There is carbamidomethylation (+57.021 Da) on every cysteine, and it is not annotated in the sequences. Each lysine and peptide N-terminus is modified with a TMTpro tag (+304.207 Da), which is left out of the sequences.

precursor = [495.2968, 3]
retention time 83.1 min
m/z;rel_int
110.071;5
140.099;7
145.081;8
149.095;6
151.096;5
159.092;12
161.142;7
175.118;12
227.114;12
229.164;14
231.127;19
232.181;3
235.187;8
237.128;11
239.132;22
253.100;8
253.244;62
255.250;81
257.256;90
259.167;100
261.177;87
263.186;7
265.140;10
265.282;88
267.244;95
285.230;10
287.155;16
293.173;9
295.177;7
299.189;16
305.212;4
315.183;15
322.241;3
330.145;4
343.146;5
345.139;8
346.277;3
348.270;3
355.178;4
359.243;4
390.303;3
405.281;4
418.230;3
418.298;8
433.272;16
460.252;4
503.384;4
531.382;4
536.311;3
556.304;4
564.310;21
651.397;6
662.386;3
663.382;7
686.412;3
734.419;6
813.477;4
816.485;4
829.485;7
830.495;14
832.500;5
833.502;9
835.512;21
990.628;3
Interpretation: QMVAVAEK, 0.90
Mass error: -2.7 ppm; Protein's organism: Cricetulus griseus; Residues whose order the peaks leave open: A6-K8
Fragment ions: 651.397 [y3]; 433.272 [b1]; 564.310 [b2]; 663.382 [b3]; 734.419 [b4]; 405.281 [a1]; 536.311 [a2]; 305.212 [whole tag]

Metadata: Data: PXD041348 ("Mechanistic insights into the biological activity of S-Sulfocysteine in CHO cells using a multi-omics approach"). Material from Cricetulus griseus was analysed. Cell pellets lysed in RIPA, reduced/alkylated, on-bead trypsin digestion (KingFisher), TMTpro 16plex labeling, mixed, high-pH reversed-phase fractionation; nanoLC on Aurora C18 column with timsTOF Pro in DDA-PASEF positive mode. Conditions of this sample: run type: fraction series; strain: CHO-K1 GS; material: cells; extract: tryptic peptides, high pH reversed-phase fraction; fraction: fraction 3. The digest was prepared with trypsin. Measured on timsTOF Pro.